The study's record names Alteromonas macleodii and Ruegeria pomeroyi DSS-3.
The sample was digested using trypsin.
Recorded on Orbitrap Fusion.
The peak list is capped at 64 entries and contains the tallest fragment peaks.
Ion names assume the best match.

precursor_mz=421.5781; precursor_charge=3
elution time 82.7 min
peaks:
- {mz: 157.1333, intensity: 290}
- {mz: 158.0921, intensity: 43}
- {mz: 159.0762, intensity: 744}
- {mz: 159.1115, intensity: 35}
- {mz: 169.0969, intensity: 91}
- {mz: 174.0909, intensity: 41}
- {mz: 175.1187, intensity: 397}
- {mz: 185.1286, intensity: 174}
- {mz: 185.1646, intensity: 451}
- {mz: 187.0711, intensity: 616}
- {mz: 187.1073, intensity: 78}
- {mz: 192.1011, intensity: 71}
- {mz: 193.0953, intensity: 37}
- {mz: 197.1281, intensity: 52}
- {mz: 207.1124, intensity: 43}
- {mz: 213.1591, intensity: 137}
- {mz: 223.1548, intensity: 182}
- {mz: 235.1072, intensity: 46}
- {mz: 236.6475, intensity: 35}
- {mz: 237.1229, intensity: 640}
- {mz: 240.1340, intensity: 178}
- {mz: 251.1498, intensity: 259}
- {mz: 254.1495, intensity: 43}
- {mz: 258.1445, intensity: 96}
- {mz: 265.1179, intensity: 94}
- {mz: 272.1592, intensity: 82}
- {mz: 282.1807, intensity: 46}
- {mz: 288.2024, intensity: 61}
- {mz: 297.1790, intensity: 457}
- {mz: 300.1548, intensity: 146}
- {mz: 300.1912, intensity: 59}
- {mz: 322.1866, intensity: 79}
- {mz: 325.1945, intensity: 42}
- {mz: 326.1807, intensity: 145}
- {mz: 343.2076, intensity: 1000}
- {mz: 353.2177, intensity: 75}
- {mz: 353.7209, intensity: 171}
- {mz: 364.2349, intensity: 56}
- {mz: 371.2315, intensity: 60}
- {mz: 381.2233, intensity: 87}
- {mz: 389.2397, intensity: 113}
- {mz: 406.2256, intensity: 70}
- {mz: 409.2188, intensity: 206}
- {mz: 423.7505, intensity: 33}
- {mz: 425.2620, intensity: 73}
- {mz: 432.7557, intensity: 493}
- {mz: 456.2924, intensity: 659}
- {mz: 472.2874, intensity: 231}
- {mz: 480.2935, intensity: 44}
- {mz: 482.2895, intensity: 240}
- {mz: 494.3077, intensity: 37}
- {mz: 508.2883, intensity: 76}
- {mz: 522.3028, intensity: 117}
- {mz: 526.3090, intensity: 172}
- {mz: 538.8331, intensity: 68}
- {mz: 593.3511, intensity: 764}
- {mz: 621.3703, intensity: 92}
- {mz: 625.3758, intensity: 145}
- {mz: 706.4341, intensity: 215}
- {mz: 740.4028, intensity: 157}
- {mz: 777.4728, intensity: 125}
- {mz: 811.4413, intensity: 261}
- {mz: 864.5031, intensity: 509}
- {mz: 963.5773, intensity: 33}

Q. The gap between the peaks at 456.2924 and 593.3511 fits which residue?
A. Subtraction gives 137.0587, which matches the residue mass of histidine (H) (137.0589).

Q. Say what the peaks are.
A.
  157.13 internal AL-28
  158.09 y1-17
  159.08 a2
  159.11 internal VS-28
  169.10 internal PA
  175.12 y1
  185.13 internal AL
  185.16 internal LV-28
  187.07 b2
  187.11 internal VS
  213.16 internal LV
  223.15 internal LH-28
  240.13 internal VSA-18
  251.15 internal LH
  258.14 internal VSA
  272.16 a3
  282.18 internal IPA
  297.18 y5^2
  300.15 b3
  300.19 internal LVS
  322.19 internal ALH
  326.18 y3-17
  343.21 y3
  353.72 y6^2
  364.23 internal LHI
  371.23 internal LVSA
  389.24 y7^2
  409.22 internal SALH
  423.75 y8-18^2
  432.76 y8^2
  456.29 y4
  482.29 y9^2
  538.83 y10^2
  593.35 y5
  706.43 y6
  777.47 y7
  864.50 y8
  963.58 y9

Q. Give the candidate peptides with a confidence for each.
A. {"GELVSALHIPAR": "99%"}
Likely co-fragmented peptide: TYALADVTHLR, charge 3, m/z 420.56; its peaks: b2 265.12, y2 288.20, y3 425.26, y4 526.31, y5 625.38, y6 740.40, y7 811.44